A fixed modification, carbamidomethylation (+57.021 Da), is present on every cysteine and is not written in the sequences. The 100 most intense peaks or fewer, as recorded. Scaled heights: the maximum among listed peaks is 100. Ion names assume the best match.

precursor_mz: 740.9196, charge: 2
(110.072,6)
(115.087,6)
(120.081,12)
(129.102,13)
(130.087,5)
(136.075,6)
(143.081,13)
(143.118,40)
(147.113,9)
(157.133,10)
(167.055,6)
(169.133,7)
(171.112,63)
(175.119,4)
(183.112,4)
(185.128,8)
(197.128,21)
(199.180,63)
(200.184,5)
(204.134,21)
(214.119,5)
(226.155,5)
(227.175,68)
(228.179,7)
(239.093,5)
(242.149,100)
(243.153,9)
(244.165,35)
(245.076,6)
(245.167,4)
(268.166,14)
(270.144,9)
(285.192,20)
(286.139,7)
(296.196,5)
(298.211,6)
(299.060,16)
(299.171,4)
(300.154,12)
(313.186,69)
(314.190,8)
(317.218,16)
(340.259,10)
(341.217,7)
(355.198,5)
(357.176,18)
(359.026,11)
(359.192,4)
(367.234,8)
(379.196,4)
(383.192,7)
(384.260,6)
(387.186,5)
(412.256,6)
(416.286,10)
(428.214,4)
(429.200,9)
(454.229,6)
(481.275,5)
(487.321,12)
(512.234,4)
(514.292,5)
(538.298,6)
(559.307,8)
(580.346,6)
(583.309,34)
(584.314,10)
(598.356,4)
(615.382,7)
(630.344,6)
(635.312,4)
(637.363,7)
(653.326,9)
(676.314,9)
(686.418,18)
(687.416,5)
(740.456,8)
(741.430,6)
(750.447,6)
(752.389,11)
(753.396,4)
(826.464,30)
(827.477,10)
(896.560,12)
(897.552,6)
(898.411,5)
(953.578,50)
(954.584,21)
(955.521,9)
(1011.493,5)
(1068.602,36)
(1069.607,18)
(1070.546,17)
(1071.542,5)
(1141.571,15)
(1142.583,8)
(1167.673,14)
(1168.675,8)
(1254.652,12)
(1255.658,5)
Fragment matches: 147.113 -> y1+ +K, 244.165 -> y2+ +P, 359.192 -> y3+ +D, 559.307 -> y5+ +SL, 630.344 -> y6+ +A, 826.464 -> y8+ +PV, 1141.571 -> y11+ +ADE, 1254.652 -> y12+ +L, 227.175 -> b2+ +IL, 340.259 -> b3+ +L, 129.102 -> y1-H2O+, 130.087 -> y1-NH3+, 226.155 -> y2-H2O+, 199.180 -> a2+, 268.166 -> int. PVA, 298.211 -> int. LLA, 300.154 -> int. LAD, 355.198 -> int. PVAS, 387.186 -> int. ASLD, 429.200 -> int. LADE, 583.309 -> int. PVASLD, 200.184 -> a2+ 13C, 228.179 -> b2+ 13C, 245.167 -> y2+ 13C, 584.314 -> int. PVASLD 13C, 1142.583 -> y11+ 13C, 1255.658 -> y12+ 13C
Peptide call: ILLADEPVASLDPK [99%]
Modifications: none
Monoisotopic mass: 1479.8185 Da
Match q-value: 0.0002
Measured neutral mass: 1479.825 Da
Order not shown by the fragments: A4-E6, P7-V8, S10-L11

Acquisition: The proteins were cleaved with trypsin. Setup: Q Exactive, HCD.